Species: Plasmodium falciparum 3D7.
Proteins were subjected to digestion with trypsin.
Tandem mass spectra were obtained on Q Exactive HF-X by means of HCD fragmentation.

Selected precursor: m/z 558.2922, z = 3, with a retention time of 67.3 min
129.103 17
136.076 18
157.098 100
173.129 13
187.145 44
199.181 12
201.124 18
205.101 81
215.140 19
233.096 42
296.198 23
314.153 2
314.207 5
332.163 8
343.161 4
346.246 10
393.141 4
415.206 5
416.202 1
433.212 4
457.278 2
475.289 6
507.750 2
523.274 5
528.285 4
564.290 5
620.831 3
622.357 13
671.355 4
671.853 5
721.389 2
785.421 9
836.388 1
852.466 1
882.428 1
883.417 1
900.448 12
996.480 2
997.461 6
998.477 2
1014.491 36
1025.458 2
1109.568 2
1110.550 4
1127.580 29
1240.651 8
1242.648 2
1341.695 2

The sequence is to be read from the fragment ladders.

At charge 3+, a precursor m/z of 558.2922 gives a neutral mass of 1671.855 Da.

y series, read from the C-terminus, starting from water plus a proton (19.018):
y? 346.246: +327.228 = an unresolved gap
y? 475.289: +129.043 = E
y? 622.357: +147.068 = F
y? 785.421: +163.064 = Y
y? 900.448: +115.027 = D
y? 1014.491: +114.043 = N
y? 1127.580: +113.089 = L/I
y? 1240.651: +113.071 = L/I
y? 1341.695: +101.044 = T
MH+ - last y ion: 331.17 = an unresolved gap

b ladder from the N-terminus, baseline proton = 1.007:
b2 233.096: +232.089 = possibly M + T
b3 332.163: +99.067 = V
b4 433.212: +101.049 = T

Result: [gap 232.089]VTLLNDYFE[gap 327.228], incomplete where a mass is shown. I and L are not distinguished.

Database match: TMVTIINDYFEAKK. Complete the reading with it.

Gap 232.089 -> TM (232.088)
Gap 327.228 -> AKK (327.227)
Calculated mass 1671.854 Da; observed 1671.855 Da.

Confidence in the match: confident
Ions assigned: 129.103 y1-H2O, 136.076 Y immonium, 173.129 int. VT-CO, 187.145 int. TI-CO, 201.124 int. VT, 205.101 a2, 215.140 int. TI, 233.096 b2, 296.198 int. VTI-H2O, 314.153 b3-H2O, 314.207 int. VTI, 332.163 b3, 343.161 int. IND, 346.246 y3, 393.141 int. NDY, 415.206 b4-H2O, 433.212 b4, 457.278 y4-H2O, 475.289 y4, 507.750 y8++, 528.285 b5-H2O, 564.290 y9++, 620.831 y10++, 622.357 y5, 671.355 y11++, 671.853 y11++ M+1, 785.421 y6, 883.417 y7-NH3, 900.448 y7, 996.480 y8-H2O, 997.461 y8-NH3, 1014.491 y8, 1109.568 y9-H2O, 1110.550 y9-NH3, 1127.580 y9, 1240.651 y10, 1341.695 y11